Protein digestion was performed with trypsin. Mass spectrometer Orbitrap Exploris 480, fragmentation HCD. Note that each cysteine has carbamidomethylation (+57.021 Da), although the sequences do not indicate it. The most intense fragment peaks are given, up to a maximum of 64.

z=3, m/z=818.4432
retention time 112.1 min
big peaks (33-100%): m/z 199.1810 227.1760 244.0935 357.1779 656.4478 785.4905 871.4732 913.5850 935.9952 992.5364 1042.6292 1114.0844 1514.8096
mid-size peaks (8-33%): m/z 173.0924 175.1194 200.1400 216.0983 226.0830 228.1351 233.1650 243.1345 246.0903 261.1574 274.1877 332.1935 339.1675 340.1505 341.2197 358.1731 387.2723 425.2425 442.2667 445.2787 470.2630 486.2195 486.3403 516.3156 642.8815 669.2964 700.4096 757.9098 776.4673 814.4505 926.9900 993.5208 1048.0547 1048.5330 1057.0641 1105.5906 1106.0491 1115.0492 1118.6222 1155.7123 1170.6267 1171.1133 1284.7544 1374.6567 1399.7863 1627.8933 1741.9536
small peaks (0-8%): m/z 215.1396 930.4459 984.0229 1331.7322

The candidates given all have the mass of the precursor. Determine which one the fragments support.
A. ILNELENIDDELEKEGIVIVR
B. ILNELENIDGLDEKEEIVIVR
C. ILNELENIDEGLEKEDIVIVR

A: ILNELENIDDELEKEGIVIVR.

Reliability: confident, 99%
Identified fragments: {"y1": 175.1194, "a2": 199.1810, "internal-LN-CO": 200.1400, "internal-EL-CO": 215.1396, "internal-NE-CO": 216.0983, "internal-NE-H2O": 226.0830, "b2": 227.1760, "internal-LN": 228.1351, "internal-EL": 243.1345, "internal-NE": 244.0935, "y2": 274.1877, "internal-LNE-H2O": 339.1675, "b3": 341.2197, "internal-LNE": 357.1779, "y3": 387.2723, "a4": 442.2667, "b4": 470.2630, "internal-NELE": 486.2195, "y4": 486.3403, "y11++": 642.8815, "y6": 656.4478, "y13++": 757.9098, "y7": 785.4905, "y14++": 814.4505, "y15++": 871.4732, "y8": 913.5850, "y16-H2O++": 926.9900, "y16++": 935.9952, "y17-NH3++": 984.0229, "y17++": 992.5364, "y9": 1042.6292, "y18-H2O++": 1048.0547, "y18++": 1057.0641, "y19++": 1114.0844, "y10": 1155.7123, "y20++": 1170.6267, "y11": 1284.7544, "y12": 1399.7863, "y13": 1514.8096, "y14": 1627.8933, "y15": 1741.9536}
Probably mixed in: TAMNVNDIFLAIANK, charge 2, m/z 817.93; its peaks: b2 173.0924, y2 261.1574, y3 332.1935, y4 445.2787, y5 516.3156, y7 776.4673, y10 1118.6222, y12 1331.7322